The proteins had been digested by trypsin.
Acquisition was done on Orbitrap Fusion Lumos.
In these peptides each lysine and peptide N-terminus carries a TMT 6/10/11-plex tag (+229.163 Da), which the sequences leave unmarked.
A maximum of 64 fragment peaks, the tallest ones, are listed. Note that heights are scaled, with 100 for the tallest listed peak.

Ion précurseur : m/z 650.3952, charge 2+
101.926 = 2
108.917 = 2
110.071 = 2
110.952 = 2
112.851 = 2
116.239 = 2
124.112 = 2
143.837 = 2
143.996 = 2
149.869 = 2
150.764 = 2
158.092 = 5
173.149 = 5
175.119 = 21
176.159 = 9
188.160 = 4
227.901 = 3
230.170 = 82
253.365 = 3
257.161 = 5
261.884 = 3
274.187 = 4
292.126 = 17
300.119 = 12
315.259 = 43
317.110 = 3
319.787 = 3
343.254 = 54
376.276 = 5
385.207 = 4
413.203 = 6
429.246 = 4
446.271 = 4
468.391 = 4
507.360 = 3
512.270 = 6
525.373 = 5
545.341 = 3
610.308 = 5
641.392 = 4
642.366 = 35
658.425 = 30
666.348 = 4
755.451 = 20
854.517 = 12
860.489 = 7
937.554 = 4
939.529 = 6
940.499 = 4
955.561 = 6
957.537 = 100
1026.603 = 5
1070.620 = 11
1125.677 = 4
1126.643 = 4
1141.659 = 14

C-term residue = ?
Arginine (R).

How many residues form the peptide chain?
A total of 10 residues.

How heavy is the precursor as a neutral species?
1298.776 Da [(m/z − 1.00728) × 2].

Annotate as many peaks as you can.
  175.119 y1+
  274.187 y2+
  446.271 y4+
  545.341 y5+
  658.425 y6+
  860.489 y8+
  957.537 y9+
  343.254 b1+
  642.366 b4+
  755.451 b5+
  854.517 b6+
  955.561 b7+
  1026.603 b8+
  1125.677 b9+
  158.092 y1-NH3+
  257.161 y2-NH3+
  429.246 y4-NH3+
  939.529 y9-H2O+
  937.554 b7-H2O+
  315.259 a1+
  641.392 p-H2O++
  300.119 int(PSD)
  413.203 int(PSDI)
  512.270 int(PSDIV)
  230.170 tag ion

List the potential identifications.
LPSDIVTAVR
P(correct): 0.99

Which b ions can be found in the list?
b1, b4, b5, b6, b7, b8 and b9.

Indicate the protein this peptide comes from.
Ornithine aminotransferase (OAT, A0A8C0T769), residues 364 to 373; the same sequence is also encoded elsewhere (other genes: 1).